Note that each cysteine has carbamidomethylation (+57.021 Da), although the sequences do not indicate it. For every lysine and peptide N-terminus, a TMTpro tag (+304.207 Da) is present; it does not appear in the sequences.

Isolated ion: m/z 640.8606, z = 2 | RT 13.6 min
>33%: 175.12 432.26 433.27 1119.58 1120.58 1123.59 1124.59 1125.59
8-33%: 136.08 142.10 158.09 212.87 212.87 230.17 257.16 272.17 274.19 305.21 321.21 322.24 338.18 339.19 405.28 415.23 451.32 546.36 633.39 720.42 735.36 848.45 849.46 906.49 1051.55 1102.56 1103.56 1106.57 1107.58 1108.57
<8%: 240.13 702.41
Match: QLSSEGTVR (confidence 99%)
Chemical formula: C47[13C]7H94N14[15N]2O19
Calculated mass: 1279.7057 Da
Matched intensity: 44%
Bond coverage: 8 of 8
Protein: E3 ubiquitin-protein ligase makorin-2 (Mkrn2, Q5XI23)
Neutral mass: 1279.707 Da
Order not shown by the fragments: none
Peak assignments: y1 175.12 | y2 274.19 | y4 432.26 | y7 735.36 | y8 848.45 | b1 433.27 | b2 546.36 | b3 633.39 | b4 720.42 | b5 849.46 | b6 906.49 | y1-NH3 158.09 | y2-NH3 257.16 | y4-NH3 415.23 | b4-H2O 702.41 | a1 405.28 | cleaved tag 305.21

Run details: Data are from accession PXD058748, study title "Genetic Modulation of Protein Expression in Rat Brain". Sampled organism(s): Rattus norvegicus. Protease used: trypsin. These are HCD spectra acquired on Orbitrap Fusion.